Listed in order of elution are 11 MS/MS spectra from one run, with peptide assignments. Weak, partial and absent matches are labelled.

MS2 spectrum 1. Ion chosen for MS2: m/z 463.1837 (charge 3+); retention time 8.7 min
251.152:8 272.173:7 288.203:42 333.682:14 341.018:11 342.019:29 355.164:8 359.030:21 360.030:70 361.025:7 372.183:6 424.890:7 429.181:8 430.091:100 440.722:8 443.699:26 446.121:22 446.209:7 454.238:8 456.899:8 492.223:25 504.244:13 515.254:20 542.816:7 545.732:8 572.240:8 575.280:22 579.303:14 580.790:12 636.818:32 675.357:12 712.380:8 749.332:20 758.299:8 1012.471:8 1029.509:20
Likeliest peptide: DEC[Carbamidomethyl]PHC[Carbamidomethyl]GEDIR (confidence 95%)
Peak identities:
* 288.203 = y2+
* 443.699 = y7++
* 492.223 = y8++
* 515.254 = y4-NH3+
* 572.240 = y9++
* 749.332 = y6+

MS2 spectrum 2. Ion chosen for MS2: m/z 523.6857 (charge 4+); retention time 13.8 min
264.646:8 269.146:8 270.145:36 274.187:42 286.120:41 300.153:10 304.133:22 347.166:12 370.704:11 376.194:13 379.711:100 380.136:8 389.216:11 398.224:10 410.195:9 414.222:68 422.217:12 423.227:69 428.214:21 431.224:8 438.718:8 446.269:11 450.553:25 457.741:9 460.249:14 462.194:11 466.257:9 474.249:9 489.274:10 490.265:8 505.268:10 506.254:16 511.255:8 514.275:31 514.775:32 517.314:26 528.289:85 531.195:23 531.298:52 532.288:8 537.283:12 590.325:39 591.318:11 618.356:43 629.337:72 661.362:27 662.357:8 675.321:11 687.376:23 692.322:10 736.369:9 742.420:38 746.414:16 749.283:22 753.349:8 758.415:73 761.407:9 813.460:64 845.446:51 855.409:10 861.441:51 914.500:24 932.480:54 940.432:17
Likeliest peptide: no reliable match
A peptide near this m/z would explain some peaks: MTALTPQQR/2 at m/z 523.28, with b3+ 304.133, y4+ 528.289, y5+ 629.337, y6+ 742.420, y7+ 813.460, y8+ 914.500

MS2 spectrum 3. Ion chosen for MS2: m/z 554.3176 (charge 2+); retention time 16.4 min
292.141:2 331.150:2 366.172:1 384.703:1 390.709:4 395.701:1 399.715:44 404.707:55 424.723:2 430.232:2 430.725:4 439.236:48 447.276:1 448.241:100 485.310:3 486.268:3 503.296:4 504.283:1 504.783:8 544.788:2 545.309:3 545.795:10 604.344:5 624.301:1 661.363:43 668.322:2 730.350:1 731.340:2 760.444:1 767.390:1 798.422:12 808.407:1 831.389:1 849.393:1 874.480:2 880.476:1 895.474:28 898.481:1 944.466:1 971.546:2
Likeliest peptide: none found

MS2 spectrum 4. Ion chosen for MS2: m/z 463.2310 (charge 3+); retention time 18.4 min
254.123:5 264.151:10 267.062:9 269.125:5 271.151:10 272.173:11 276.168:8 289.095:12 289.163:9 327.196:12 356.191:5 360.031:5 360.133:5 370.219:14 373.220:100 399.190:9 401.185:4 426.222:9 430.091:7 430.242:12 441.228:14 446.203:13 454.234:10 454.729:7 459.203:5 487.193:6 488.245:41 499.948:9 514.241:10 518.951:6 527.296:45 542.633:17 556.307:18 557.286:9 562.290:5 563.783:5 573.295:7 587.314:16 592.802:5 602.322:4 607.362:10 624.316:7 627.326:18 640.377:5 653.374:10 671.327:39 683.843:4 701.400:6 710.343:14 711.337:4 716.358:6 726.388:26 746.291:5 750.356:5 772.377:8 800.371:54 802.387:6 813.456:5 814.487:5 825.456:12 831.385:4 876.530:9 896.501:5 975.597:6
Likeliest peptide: unassigned

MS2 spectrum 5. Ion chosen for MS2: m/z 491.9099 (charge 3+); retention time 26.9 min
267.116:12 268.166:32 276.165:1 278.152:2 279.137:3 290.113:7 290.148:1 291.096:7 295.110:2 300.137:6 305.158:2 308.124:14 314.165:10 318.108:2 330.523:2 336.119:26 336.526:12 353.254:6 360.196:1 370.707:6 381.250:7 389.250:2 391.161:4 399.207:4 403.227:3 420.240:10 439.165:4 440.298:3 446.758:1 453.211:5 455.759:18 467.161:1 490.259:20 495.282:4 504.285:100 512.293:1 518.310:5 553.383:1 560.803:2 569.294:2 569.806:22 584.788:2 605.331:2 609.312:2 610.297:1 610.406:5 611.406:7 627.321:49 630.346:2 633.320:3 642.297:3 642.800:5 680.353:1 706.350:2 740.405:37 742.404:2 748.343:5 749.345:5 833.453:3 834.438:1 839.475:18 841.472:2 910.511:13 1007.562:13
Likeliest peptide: no confident match

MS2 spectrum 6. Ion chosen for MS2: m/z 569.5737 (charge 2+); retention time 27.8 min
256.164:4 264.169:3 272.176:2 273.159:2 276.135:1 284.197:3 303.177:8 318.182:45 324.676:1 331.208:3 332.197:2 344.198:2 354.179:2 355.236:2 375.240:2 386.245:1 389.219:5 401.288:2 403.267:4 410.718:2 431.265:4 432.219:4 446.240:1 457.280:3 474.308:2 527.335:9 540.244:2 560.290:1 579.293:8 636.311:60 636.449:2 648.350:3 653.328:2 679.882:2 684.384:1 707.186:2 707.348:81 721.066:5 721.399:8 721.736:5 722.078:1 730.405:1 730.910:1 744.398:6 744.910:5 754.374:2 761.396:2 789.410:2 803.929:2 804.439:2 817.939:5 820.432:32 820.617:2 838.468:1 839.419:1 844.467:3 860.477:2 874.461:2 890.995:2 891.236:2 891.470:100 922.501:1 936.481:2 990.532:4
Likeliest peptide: unknown
A peptide near this m/z would explain some peaks: FVALAGFEAGR/2 at m/z 569.30, with y3+ 303.177, b3+ 318.182, b4+ 431.265, y4+ 432.219, y6+ 636.311, y7+ 707.348, y8+ 820.432, y9+ 891.470, y10+ 990.532

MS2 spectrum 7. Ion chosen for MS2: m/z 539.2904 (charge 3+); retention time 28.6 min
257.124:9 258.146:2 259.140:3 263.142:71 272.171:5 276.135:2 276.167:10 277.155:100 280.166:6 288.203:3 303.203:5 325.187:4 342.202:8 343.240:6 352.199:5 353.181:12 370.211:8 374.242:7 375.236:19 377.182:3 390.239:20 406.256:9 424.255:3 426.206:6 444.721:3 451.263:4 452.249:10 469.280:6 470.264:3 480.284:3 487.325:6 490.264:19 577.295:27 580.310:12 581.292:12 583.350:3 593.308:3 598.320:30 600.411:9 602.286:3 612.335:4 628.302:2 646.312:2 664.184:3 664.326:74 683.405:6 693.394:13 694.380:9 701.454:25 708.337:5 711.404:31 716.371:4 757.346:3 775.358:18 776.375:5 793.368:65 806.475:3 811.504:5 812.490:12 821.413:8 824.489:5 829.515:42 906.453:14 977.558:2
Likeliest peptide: no reliable match

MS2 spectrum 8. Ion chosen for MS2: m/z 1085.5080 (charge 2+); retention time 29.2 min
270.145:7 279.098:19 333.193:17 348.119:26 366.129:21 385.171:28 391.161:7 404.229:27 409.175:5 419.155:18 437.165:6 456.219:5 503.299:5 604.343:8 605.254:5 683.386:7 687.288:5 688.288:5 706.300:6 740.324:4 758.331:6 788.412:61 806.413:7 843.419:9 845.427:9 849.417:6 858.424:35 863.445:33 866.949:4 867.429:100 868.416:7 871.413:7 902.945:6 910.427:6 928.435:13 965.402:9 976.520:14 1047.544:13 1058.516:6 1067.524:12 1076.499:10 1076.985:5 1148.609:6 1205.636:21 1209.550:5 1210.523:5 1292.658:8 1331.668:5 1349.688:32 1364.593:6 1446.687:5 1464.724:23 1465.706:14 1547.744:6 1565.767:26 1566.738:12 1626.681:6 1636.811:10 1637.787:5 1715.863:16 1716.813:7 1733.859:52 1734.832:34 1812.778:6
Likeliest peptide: no peptide assigned

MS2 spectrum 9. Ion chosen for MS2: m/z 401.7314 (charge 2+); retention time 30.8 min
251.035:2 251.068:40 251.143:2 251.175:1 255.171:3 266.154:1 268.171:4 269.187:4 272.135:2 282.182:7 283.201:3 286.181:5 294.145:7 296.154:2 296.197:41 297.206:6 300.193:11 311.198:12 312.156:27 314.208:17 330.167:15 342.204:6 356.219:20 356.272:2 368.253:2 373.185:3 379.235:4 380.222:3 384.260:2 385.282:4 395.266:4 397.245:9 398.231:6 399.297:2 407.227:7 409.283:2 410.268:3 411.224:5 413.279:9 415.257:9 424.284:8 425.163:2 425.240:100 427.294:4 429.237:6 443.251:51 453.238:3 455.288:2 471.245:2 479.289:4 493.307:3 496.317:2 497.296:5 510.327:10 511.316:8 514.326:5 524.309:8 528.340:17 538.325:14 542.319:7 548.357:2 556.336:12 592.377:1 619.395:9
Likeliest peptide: unknown

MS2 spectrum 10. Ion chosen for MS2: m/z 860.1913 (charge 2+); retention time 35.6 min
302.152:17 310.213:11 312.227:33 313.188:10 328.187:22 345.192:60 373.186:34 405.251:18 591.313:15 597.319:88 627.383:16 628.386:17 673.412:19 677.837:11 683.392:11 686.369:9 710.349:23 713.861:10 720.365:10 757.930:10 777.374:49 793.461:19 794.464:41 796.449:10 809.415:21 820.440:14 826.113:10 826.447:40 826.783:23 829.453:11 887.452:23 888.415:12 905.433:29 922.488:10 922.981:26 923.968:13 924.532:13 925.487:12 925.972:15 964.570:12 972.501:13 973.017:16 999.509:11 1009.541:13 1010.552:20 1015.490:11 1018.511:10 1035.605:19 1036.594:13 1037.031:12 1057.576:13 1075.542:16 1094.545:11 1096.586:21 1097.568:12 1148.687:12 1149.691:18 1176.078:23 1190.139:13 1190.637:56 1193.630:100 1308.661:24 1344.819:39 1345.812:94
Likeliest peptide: unidentified

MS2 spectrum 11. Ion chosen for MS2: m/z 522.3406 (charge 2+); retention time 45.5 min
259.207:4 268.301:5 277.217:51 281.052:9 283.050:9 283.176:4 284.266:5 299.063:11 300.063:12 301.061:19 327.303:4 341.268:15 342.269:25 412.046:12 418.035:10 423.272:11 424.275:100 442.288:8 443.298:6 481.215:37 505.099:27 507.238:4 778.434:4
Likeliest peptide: no reliable match

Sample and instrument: Organism of origin: Myxococcus xanthus DK 1622. Recorded for this sample: strain: DK1622 background; material: cells. Digestion of the proteins employed trypsin. The spectra come from Orbitrap Exploris 480, and fragmentation was by HCD.